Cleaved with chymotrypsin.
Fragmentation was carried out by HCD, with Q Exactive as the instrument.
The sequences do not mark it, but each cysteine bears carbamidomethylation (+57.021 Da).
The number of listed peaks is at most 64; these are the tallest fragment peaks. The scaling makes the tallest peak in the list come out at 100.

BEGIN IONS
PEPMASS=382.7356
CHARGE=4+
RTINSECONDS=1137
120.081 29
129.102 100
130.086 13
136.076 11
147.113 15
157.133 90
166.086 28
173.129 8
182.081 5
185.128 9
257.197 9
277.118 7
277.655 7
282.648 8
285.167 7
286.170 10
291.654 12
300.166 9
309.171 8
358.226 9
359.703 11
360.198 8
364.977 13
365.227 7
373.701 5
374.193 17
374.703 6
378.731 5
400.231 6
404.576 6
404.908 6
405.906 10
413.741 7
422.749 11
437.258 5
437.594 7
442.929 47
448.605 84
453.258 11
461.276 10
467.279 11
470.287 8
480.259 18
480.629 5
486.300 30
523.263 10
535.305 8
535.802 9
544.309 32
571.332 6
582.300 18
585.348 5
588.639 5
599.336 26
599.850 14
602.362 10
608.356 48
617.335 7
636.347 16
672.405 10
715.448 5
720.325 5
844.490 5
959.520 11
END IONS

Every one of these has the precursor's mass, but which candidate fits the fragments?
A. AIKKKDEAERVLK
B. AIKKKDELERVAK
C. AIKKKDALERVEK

Option B. Number of matched b and y ions: 15 for A, 18 for B and 13 for C.

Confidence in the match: almost certain
Peak assignments: 129.102 y1-H2O; 130.086 y1-NH3; 147.113 y1; 157.133 a2; 185.128 b2; 257.197 internal KK; 358.226 y6^2+; 364.977 y12^4+; 365.227 y12^4+ isotope; 404.576 b10^3+; 404.908 b10^3+ isotope; 405.906 y10^3+; 413.741 y7-H2O^2+; 422.749 y7^2+; 437.594 b11^3+; 448.605 y11^3+; 461.276 b12^3+; 480.259 y8^2+; 486.300 y12^3+; 535.305 y9-H2O^2+; 535.802 y9-H2O^2+ isotope; 544.309 y9^2+; 602.362 y5; 608.356 y10^2+; 672.405 y11^2+; 715.448 y6; 844.490 y7; 959.520 y8